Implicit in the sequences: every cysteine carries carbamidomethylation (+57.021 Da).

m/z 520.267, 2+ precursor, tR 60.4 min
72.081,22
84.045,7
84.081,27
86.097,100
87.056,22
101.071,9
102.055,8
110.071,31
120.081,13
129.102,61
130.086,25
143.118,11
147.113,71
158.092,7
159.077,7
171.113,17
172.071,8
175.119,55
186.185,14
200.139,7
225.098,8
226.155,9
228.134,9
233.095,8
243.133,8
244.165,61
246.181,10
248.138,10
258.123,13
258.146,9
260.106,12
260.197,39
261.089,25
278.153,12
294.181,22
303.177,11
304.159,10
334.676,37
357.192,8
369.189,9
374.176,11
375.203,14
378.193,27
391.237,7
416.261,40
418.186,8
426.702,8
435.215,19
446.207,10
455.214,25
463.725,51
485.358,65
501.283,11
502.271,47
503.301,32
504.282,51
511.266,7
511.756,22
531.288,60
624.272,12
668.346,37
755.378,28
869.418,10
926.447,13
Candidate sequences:
1) LGNSHDLQR: 0.99
PTMs: none | Calculated monoisotopic mass: 1038.5207 Da | Bond coverage: 8 of 8 | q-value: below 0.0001 | Protein: Spectrin alpha chain, non-erythrocytic 1 (sptan1, A0A8M9PQF2) | Protein positions: 1338-1346 | Measured neutral mass: 1038.519 Da
Explained peaks:
72.081,22 "n/a"
84.045,7 "Q-NH3 immonium"
84.081,27 "n/a"
86.097,100 "L/I immonium"
87.056,22 "N immonium"
101.071,9 "Q immonium"
102.055,8 "n/a"
110.071,31 "H immonium"
120.081,13 "n/a"
129.102,61 "n/a"
130.086,25 "n/a"
143.118,11 "a2"
147.113,71 "n/a"
158.092,7 "y1-NH3"
159.077,7 "n/a"
171.113,17 "b2"
172.071,8 "GN internal"
175.119,55 "y1"
186.185,14 "n/a"
200.139,7 "n/a"
225.098,8 "SH internal"
226.155,9 "n/a"
228.134,9 "n/a"
233.095,8 "n/a"
243.133,8 "n/a"
244.165,61 "n/a"
246.181,10 "n/a"
248.138,10 "n/a"
258.123,13 "n/a"
258.146,9 "n/a"
260.106,12 "n/a"
260.197,39 "n/a"
261.089,25 "n/a"
278.153,12 "n/a"
294.181,22 "n/a"
303.177,11 "y2"
304.159,10 "n/a"
334.676,37 "y5^2"
357.192,8 "n/a"
369.189,9 "n/a"
374.176,11 "n/a"
375.203,14 "n/a"
378.193,27 "y6^2"
391.237,7 "n/a"
416.261,40 "y3"
418.186,8 "n/a"
426.702,8 "y7-NH3^2"
435.215,19 "y7^2"
446.207,10 "n/a"
455.214,25 "y8-NH3^2"
463.725,51 "y8^2"
485.358,65 "n/a"
501.283,11 "n/a"
502.271,47 "n/a"
503.301,32 "n/a"
504.282,51 "n/a"
511.266,7 "precursor-H2O^2"
511.756,22 "precursor-NH3^2"
531.288,60 "y4"
624.272,12 "b6"
668.346,37 "y5"
755.378,28 "y6"
869.418,10 "y7"
926.447,13 "y8"

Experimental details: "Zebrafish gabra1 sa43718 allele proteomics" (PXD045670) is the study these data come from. The sample originates from Danio rerio. Experimental condition: material: whole brain homogenate. Digested with trypsin. Data acquired on Q Exactive.